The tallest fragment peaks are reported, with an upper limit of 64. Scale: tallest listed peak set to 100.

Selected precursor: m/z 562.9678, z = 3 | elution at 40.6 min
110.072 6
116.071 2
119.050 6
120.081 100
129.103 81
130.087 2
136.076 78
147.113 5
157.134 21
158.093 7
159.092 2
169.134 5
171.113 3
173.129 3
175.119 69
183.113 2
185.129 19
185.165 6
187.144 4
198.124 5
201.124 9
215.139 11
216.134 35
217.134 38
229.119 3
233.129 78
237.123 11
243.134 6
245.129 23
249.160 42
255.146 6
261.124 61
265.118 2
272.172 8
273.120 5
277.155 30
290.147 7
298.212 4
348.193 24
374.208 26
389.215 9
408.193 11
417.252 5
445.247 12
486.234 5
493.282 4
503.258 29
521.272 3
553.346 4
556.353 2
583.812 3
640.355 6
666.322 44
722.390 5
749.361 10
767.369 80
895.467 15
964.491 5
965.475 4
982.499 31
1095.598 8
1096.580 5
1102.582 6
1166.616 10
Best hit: FPYLALSKTYNVDR
Confidence: high, 99%
Modifications: none
Mass error: +2.3 ppm
Intensity explained: 84%
Cleavages seen: 11 of 13
Source protein: Intestinal-type alkaline phosphatase (ALPI, P09923)
Species: Homo sapiens
Residues whose order the peaks leave open: F1-P2, A5-L6
Fragment matches:
110.072 6 none
116.071 2 none
119.050 6 none
120.081 100 Imm-F
129.103 81 none
130.087 2 none
136.076 78 Imm-Y
147.113 5 none
157.134 21 int(LA-CO)
158.093 7 y(1)-NH3
159.092 2 none
169.134 5 none
171.113 3 none
173.129 3 int(LS-CO)
175.119 69 y(1)
183.113 2 int(LS-H2O)
185.129 19 int(LA)
185.165 6 none
187.144 4 none
198.124 5 int(SK-H2O)
201.124 9 int(LS)
215.139 11 none
216.134 35 int(SK)
217.134 38 a(2)
229.119 3 none
233.129 78 int(PY-CO)
237.123 11 int(TY-CO)
243.134 6 none
245.129 23 b(2)
249.160 42 int(YL-CO)
255.146 6 none
261.124 61 int(PY)
265.118 2 int(TY)
272.172 8 none
273.120 5 y(2)-NH3
277.155 30 int(YL)
290.147 7 y(2)
298.212 4 int(LAL)
348.193 24 int(YLA)
374.208 26 int(PYL)
389.215 9 y(3)
408.193 11 b(3)
417.252 5 none
445.247 12 int(PYLA)
486.234 5 y(4)-NH3
493.282 4 a(4)
503.258 29 y(4)
521.272 3 b(4)
553.346 4 none
556.353 2 none
583.812 3 y(10)++
640.355 6 y(11)++
666.322 44 y(5)
722.390 5 none
749.361 10 y(6)-H2O
767.369 80 y(6)
895.467 15 y(7)
964.491 5 y(8)-H2O
965.475 4 y(8)-NH3
982.499 31 y(8)
1095.598 8 none
1096.580 5 none
1102.582 6 none
1166.616 10 y(10)

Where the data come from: Origin (species): Homo sapiens. Digestion: trypsin. Frag. method: HCD.